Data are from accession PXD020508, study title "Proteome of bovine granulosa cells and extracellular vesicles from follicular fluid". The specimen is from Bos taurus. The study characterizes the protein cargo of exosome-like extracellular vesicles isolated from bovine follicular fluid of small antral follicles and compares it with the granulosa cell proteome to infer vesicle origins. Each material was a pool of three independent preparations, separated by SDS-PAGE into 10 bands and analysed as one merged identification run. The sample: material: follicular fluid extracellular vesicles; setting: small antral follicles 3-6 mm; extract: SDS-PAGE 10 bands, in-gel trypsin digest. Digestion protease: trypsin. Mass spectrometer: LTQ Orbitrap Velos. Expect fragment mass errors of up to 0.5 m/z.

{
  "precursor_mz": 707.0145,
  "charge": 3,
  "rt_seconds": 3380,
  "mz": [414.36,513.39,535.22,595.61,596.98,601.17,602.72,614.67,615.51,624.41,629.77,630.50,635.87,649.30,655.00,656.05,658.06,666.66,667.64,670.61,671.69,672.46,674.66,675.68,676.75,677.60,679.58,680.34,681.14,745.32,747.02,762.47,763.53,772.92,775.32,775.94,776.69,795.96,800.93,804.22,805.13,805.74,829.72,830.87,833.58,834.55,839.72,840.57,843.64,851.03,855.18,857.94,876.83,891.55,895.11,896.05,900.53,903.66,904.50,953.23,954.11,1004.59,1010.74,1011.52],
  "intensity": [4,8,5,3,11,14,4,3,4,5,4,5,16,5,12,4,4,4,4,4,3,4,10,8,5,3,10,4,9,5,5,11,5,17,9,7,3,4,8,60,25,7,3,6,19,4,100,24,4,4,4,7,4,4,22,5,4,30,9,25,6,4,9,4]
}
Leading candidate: VDVQAGGC[+71.0371]EGKLELNVDSSK, probability 70%; else anything else, probability 30%
Interpreted peaks: 513.39: b5 | 535.22: y5 | 635.87: y18+++ | 649.30: y6 | 679.58: b13++ | 747.02: y13++ | 762.47: y7 | 763.53: y7 M+1 | 775.32: y14++ | 804.22: y15++ | 833.58: b16-H2O++ | 839.72: y16++ | 903.66: y17++ | 953.23: y18++ | 1004.59: y9 | 1010.74: y19++